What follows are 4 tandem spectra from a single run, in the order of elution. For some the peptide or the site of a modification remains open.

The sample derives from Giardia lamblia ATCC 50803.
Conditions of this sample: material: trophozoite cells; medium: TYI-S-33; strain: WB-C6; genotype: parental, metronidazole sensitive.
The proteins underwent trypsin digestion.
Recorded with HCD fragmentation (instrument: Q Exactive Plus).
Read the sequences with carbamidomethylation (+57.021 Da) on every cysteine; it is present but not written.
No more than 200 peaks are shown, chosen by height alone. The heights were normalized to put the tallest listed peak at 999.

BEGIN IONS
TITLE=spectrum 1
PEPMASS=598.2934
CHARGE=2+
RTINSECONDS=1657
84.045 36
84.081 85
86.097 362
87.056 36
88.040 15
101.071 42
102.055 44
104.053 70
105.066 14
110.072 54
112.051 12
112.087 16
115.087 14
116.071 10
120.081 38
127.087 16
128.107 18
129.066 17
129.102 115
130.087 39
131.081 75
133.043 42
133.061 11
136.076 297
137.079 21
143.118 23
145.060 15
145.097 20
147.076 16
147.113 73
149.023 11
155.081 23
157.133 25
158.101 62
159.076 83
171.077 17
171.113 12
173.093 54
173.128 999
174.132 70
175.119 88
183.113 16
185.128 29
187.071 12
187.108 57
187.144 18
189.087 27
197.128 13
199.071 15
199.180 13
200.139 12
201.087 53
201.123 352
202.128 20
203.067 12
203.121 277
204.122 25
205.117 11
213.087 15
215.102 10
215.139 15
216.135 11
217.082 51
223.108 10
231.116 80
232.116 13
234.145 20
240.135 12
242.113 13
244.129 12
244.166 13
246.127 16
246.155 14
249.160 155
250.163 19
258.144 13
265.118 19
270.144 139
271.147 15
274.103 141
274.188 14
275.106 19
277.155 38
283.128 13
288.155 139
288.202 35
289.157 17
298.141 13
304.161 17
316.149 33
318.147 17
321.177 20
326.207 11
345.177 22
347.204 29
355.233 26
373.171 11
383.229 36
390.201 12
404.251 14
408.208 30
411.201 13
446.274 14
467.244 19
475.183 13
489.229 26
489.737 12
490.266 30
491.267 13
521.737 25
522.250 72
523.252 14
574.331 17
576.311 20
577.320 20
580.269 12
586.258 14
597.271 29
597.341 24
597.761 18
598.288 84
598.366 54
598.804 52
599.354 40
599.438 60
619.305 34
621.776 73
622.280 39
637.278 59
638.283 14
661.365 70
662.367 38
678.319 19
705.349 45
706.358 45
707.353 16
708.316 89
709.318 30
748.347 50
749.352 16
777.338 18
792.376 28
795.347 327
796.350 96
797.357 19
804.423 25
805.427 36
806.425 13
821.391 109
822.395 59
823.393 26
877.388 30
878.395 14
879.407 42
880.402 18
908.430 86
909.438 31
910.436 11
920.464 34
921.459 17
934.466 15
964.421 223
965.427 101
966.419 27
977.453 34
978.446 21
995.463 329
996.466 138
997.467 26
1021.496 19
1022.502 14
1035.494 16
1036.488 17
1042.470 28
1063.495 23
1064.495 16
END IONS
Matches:
* SISLSADNSSSK 0.99
Labelled peaks: 84.081 [imm K-NH3], 86.097 [imm L/I], 87.056 [imm N], 88.040 [imm D], 129.102 [y1-H2O], 130.087 [y1-NH3], 131.081 [int SA-CO], 147.113 [y1], 159.076 [int SA], 173.128 [a2], 174.132 [a2 isotope], 183.113 [b2-H2O], 187.071 [int AD], 201.123 [b2], 202.128 [b2 isotope], 216.135 [y2-H2O], 234.145 [y2], 270.144 [b3-H2O], 271.147 [b3-H2O isotope], 274.103 [int SAD], 275.106 [int SAD isotope], 288.155 [b3], 289.157 [b3 isotope], 321.177 [y3], 383.229 [b4-H2O], 390.201 [y4-H2O], 408.208 [y4], 489.229 [y10-H2O++], 522.250 [y5], 523.252 [y5 isotope], 637.278 [y6], 638.283 [y6 isotope], 708.316 [y7], 709.318 [y7 isotope], 777.338 [y8-H2O], 795.347 [y8], 796.350 [y8 isotope], 797.357 [y8 2nd isotope], 908.430 [y9], 909.438 [y9 isotope], 910.436 [y9 2nd isotope], 977.453 [y10-H2O], 995.463 [y10], 996.466 [y10 isotope], 997.467 [y10 2nd isotope]

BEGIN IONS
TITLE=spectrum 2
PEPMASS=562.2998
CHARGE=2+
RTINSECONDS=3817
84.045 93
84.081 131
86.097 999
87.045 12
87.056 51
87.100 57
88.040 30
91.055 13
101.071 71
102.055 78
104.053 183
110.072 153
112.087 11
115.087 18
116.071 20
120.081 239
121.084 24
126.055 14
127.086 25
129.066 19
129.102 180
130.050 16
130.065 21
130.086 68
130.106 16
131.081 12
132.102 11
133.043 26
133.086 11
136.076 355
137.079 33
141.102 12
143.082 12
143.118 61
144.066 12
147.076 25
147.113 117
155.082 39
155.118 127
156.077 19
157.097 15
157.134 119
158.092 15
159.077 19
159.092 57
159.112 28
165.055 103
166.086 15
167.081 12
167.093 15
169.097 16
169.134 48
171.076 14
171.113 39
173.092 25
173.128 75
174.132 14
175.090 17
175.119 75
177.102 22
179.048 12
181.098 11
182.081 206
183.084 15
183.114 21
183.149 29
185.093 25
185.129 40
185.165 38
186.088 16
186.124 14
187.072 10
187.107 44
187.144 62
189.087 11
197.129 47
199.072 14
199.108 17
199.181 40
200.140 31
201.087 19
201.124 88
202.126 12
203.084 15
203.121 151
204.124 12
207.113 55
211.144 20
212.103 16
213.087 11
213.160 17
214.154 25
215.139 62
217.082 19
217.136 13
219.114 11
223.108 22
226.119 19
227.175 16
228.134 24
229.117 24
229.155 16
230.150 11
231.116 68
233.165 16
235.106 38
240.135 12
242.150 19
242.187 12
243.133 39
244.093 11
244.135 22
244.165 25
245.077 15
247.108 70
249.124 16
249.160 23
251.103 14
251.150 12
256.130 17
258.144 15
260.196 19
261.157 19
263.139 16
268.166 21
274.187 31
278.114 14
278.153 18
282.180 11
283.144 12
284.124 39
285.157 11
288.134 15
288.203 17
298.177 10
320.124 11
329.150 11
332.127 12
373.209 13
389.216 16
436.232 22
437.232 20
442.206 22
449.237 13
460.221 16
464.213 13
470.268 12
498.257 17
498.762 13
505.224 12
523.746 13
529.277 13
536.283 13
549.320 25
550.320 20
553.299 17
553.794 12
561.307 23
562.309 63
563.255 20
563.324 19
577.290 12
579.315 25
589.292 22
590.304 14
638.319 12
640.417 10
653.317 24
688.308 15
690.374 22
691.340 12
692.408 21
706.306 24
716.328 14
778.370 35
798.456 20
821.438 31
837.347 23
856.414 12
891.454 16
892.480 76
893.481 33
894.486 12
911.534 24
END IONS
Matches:
* VMAEISTIMK isolated at M+1 0.75
* anything else 0.25
Labelled peaks: 84.045 [imm E-H2O], 84.081 [imm K-NH3], 86.097 [imm L/I], 87.100 [imm L/I isotope], 102.055 [imm E], 104.053 [imm M], 129.102 [y1-H2O], 130.086 [y1-NH3], 147.113 [y1], 203.121 [a2], 204.124 [a2 isotope], 231.116 [b2], 278.153 [y2], 332.127 [int MAE], 579.315 [y5], 821.438 [y7], 892.480 [y8], 893.481 [y8 isotope], 894.486 [y8 2nd isotope]

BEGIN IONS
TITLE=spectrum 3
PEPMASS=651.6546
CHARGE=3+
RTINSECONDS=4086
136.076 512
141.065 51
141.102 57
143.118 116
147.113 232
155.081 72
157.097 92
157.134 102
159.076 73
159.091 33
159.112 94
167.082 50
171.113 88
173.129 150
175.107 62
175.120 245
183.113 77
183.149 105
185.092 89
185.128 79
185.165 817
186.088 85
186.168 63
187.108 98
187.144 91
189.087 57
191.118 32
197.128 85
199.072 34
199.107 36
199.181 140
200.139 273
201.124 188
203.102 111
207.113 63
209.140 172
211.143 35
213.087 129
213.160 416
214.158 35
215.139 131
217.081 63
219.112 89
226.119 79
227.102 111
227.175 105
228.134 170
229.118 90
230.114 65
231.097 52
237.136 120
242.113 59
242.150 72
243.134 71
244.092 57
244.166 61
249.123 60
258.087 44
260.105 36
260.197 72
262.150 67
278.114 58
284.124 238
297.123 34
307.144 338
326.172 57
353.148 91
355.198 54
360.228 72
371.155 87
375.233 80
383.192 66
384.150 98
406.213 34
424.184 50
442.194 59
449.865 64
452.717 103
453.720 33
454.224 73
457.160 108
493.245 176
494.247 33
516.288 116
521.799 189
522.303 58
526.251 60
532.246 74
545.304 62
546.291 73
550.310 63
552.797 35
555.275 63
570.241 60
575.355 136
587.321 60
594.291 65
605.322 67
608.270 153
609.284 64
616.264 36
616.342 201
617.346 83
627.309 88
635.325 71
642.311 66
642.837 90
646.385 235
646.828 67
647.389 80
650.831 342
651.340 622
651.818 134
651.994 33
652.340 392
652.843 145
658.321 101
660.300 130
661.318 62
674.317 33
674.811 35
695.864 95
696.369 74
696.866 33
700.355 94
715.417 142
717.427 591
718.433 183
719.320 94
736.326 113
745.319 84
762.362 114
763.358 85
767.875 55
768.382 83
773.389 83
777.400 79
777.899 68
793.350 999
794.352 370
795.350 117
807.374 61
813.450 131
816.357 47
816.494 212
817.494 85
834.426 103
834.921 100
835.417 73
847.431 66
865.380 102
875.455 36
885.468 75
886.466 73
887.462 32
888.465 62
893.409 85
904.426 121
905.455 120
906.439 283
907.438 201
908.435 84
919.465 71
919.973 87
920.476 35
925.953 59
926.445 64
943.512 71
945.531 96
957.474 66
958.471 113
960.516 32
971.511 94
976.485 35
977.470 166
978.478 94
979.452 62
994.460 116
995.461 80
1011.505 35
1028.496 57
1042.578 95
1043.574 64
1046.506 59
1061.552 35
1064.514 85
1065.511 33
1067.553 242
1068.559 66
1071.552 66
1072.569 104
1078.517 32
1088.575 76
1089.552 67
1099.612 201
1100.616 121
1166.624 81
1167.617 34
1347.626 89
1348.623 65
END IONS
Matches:
* LVFASSPDASAIGQDSVCK isolated at M+1 0.99
Labelled peaks: 147.113 [y1], 185.165 [a2], 186.168 [a2 isotope], 213.160 [b2], 230.114 [int ASA], 242.150 [int AIG], 284.124 [int PDA], 307.144 [y2], 360.228 [b3], 371.155 [int SPDA], 406.213 [y3], 442.194 [int PDASA], 493.245 [y4], 494.247 [y4 isotope], 555.275 [int PDASAI], 587.321 [b6-H2O], 605.322 [b6], 608.270 [y5], 674.317 [y13++], 736.326 [y6], 793.350 [y7], 794.352 [y7 isotope], 795.350 [y7 2nd isotope], 906.439 [y8], 907.438 [y8 isotope], 908.435 [y8 2nd isotope], 957.474 [b10-H2O], 958.471 [b10-H2O isotope], 977.470 [y9], 978.478 [y9 isotope], 1028.496 [b11-H2O], 1046.506 [b11], 1064.514 [y10], 1065.511 [y10 isotope], 1347.626 [y13], 1348.623 [y13 isotope]

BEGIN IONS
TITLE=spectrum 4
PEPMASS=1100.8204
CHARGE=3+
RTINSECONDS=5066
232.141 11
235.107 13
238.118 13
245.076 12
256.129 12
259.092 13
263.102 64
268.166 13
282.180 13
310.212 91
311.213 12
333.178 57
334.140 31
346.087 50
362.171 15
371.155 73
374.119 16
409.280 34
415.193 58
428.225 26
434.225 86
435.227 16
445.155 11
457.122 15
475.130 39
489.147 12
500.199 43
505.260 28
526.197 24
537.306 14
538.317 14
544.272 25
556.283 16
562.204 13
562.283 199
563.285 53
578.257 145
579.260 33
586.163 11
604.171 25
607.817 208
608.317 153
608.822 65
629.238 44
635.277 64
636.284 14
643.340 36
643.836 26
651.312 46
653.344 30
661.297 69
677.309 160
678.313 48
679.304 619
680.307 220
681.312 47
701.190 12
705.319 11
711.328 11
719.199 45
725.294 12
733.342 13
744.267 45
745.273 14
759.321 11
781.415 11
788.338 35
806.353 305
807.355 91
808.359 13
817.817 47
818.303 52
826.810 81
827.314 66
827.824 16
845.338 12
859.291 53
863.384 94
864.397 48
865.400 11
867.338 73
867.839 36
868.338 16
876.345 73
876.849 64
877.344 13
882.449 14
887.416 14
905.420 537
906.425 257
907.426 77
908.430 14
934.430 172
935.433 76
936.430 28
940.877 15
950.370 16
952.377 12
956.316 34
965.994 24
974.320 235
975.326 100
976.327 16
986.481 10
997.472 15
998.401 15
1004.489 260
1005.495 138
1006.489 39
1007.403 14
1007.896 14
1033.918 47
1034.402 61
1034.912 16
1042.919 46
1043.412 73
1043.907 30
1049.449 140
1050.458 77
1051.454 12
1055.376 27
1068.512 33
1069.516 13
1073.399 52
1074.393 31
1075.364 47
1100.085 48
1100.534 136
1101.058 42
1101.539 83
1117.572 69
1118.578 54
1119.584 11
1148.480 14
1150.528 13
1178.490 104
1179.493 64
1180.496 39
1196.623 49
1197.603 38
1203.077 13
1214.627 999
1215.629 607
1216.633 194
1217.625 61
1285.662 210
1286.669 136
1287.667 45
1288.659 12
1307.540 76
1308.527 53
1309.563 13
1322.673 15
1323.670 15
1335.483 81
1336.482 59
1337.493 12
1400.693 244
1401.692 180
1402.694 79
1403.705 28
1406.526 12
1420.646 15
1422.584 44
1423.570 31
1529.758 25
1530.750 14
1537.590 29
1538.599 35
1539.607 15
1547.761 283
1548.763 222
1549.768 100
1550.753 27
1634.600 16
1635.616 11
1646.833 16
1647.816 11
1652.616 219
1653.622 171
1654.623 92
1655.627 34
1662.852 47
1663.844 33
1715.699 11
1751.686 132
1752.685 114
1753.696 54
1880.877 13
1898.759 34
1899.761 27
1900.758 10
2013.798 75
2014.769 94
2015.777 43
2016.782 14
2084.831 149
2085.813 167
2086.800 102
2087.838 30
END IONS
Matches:
* REEYTPSADEEDDDVFDAPLVVEDGATGEK isolated at M+2 0.99
Labelled peaks: 235.107 [int FD-CO], 238.118 [int PSA-H2O], 245.076 [int DE], 256.129 [int PSA], 259.092 [int EE], 263.102 [int FD], 282.180 [int APL], 310.212 [int PLV], 311.213 [int PLV isotope], 333.178 [y3], 334.140 [int FDA], 346.087 [int DDD], 362.171 [int YTP], 371.155 [int PSAD], 374.119 [int DEE], 409.280 [int PLVV], 415.193 [b3], 434.225 [y4], 435.227 [y4 isotope], 445.155 [int ADEE], 475.130 [int EDDD], 489.147 [int DEED], 500.199 [int PSADE], 505.260 [y5], 544.272 [y6-H2O], 562.283 [y6], 563.285 [y6 isotope], 578.257 [b4], 579.260 [b4 isotope], 607.817 [y12++], 608.317 [y12++ isotope], 608.822 [y12++ 2nd isotope], 629.238 [int PSADEE], 643.340 [y13++], 643.836 [y13++ isotope], 651.312 [a5], 661.297 [b5-H2O], 677.309 [y7], 678.313 [y7 isotope], 679.304 [b5], 680.307 [b5 isotope], 681.312 [b5 2nd isotope], 788.338 [y8-H2O], 806.353 [y8], 807.355 [y8 isotope], 808.359 [y8 2nd isotope], 817.817 [b14-H2O++], 818.303 [b14-NH3++], 826.810 [b14++], 827.314 [b14++ isotope], 863.384 [b7], 867.338 [b15-H2O++], 867.839 [b15-H2O++ isotope], 868.338 [b15-H2O++ 2nd isotope], 876.345 [b15++], 876.849 [b15++ isotope], 877.344 [b15++ 2nd isotope], 887.416 [y9-H2O], 905.420 [y9], 906.425 [y9 isotope], 907.426 [y9 2nd isotope], 908.430 [y9 3rd isotope], 934.430 [b8], 935.433 [b8 isotope], 936.430 [b8 2nd isotope], 940.877 [b16-H2O++], 986.481 [y10-H2O], 998.401 [b17-H2O++], 1004.489 [y10], 1005.495 [y10 isotope], 1006.489 [y10 2nd isotope], 1007.403 [b17++], 1007.896 [b17++ isotope], 1033.918 [b18-H2O++], 1034.402 [b18-NH3++], 1034.912 [b18-NH3++ isotope], 1042.919 [b18++], 1043.412 [b18++ isotope], 1043.907 [b18++ 2nd isotope], 1049.449 [b9], 1050.458 [b9 isotope], 1051.454 [b9 2nd isotope], 1117.572 [y11], 1118.578 [y11 isotope], 1119.584 [y11 2nd isotope], 1178.490 [b10], 1179.493 [b10 isotope], 1180.496 [b10 2nd isotope], 1196.623 [y12-H2O], 1197.603 [y12-NH3], 1214.627 [y12], 1215.629 [y12 isotope], 1216.633 [y12 2nd isotope], 1285.662 [y13], 1286.669 [y13 isotope], 1287.667 [y13 2nd isotope], 1307.540 [b11], 1400.693 [y14], 1401.692 [y14 isotope], 1402.694 [y14 2nd isotope], 1403.705 [y14 3rd isotope], 1529.758 [y15-H2O], 1530.750 [y15-H2O isotope], 1537.590 [b13], 1538.599 [b13 isotope], 1539.607 [b13 2nd isotope], 1547.761 [y15], 1548.763 [y15 isotope], 1549.768 [y15 2nd isotope], 1634.600 [b14-H2O], 1635.616 [b14-H2O isotope], 1646.833 [y16], 1652.616 [b14], 1653.622 [b14 isotope], 1654.623 [b14 2nd isotope], 1655.627 [b14 3rd isotope], 1751.686 [b15], 1752.685 [b15 isotope], 1753.696 [b15 2nd isotope], 1898.759 [b16], 1899.761 [b16 isotope], 1900.758 [b16 2nd isotope], 2013.798 [b17], 2084.831 [b18]